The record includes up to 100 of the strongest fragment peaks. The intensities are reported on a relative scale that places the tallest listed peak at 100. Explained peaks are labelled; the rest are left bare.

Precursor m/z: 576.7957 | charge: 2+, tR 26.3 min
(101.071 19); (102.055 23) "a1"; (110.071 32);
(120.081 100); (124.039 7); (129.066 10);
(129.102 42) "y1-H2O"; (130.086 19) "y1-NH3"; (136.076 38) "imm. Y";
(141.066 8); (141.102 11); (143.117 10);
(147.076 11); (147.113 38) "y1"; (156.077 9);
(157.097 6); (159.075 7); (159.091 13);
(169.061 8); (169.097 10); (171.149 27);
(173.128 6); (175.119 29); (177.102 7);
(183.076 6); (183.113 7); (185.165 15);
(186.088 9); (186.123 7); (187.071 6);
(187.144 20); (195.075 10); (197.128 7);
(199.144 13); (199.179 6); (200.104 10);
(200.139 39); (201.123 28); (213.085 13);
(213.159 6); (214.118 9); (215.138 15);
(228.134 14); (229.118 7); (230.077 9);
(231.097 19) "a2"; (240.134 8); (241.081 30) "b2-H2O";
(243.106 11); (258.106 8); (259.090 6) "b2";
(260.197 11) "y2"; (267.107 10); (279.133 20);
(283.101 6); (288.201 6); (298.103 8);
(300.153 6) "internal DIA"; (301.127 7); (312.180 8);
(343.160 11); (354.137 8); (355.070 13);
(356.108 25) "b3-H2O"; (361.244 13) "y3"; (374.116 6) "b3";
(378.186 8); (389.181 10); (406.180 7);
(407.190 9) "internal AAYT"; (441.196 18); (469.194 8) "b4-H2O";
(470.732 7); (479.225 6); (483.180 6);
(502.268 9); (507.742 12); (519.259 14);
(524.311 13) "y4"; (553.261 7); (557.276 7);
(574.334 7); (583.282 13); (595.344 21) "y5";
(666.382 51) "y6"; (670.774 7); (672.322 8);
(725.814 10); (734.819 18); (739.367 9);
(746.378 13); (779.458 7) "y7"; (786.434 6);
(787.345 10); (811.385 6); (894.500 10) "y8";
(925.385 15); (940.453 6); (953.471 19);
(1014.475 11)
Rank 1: EEDIAAYTIK, 0.99
Monoisotopic mass: 1151.5710 Da; Mass error: +5.1 ppm; Explained intensity: 29%; Order not shown by the fragments: none

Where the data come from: The sample was sourced from Arabidopsis thaliana. The digest was prepared with trypsin. Setup: LTQ, HCD.